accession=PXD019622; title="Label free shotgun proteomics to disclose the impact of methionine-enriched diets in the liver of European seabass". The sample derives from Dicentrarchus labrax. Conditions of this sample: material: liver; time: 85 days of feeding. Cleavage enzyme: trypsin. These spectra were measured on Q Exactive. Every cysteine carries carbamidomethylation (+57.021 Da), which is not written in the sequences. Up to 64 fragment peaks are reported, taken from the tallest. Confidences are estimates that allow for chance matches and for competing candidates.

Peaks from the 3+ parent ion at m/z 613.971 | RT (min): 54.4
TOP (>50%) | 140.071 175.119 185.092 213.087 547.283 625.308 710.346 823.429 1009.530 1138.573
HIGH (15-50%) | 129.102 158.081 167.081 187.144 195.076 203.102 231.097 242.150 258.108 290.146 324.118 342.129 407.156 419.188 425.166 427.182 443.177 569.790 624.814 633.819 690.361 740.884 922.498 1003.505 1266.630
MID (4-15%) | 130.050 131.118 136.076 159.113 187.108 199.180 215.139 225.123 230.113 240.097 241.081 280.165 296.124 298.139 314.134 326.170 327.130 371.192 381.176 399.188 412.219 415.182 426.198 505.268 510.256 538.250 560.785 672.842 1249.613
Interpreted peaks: y(1) at 175.119, y(2) at 290.146, y(3) at 419.188, y(4) at 547.283, y(5) at 710.346, y(6) at 823.429, y(6)^2+ at 412.219, y(7) at 922.498, y(8) at 1009.530, y(8)^2+ at 505.268, y(9) at 1138.573, y(9)^2+ at 569.790, y(10) at 1266.630, y(10)^2+ at 633.819, y(11)^2+ at 690.361, y(12)^2+ at 740.884, b(2) at 231.097, y(9)-H2O^2+ at 560.785, y(10)-NH3 at 1249.613, y(10)-H2O^2+ at 624.814, y(10)-NH3^2+ at 625.308, b(2)-H2O at 213.087, b(3)-H2O at 342.129, b(4)-H2O at 443.177, a(2) at 203.102, SV-CO internal at 159.113, SV internal at 187.108, TL-CO internal at 187.144, TL internal at 215.139, QE-CO internal at 230.113, QE-H2O internal at 240.097, LQ internal at 242.150, QE internal at 258.108, LQE internal at 371.192, Imm-Y at 136.076
Call: ETETLQESVLYKEDR (prob. 99%)
Mods: none | Elemental formula: C78H126N20O31 | Calculated monoisotopic mass: 1838.8898 Da | Bonds covered: 13 of 14 | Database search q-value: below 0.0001 | Protein match: Palmitoyl-protein thioesterase 1 (ppt1, A0A8P4GG57) | Protein positions: 265-279 | Protein's organism: Dicentrarchus labrax | Observed mass: 1838.891 Da